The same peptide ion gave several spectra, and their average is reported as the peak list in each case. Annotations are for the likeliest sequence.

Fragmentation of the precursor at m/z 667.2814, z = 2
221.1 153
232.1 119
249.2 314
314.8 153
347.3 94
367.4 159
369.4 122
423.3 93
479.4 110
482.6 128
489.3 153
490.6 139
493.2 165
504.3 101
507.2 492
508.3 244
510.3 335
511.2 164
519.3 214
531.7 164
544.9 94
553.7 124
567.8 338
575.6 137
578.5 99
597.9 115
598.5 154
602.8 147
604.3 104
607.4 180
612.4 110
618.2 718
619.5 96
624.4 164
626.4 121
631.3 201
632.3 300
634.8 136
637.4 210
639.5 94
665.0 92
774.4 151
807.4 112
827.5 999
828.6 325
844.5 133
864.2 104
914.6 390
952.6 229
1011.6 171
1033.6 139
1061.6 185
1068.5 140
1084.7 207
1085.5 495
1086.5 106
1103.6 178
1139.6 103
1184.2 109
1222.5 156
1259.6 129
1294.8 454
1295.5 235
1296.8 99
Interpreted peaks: a2 = 221.1, y2 = 232.1, b2 = 249.2, y3 = 347.3, b5-18 = 489.3, y4-17 = 493.2, b5 = 507.2, y4 = 510.3, b6 = 604.3, b8-17 = 807.4, y7 = 827.5, y7 isotope = 828.6, y8 = 914.6, y10 = 1085.5, y10 isotope = 1086.5, y11 = 1222.5
Assignment: E(-18.01)HGNSPGYYDGR
Probability: 0.99
Modifications: cyclisation to pyroglutamate on E1
Formula: C57H76N18O20
Monoisotopic mass: 1332.5483 Da
Cleavages seen: 8 of 11
Protein: Ribulose bisphosphate carboxylase small subunit 1A, chloroplastic (RBCS-1A, P10795)
Position in protein: 109-120
Species: Arabidopsis thaliana
Residues the ladder does not order: G3-N4, G7-Y8, G11-R12

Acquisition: The sample material stems from Arabidopsis thaliana. Frag. method: CID. Fragment m/z values are accurate only to about 0.5.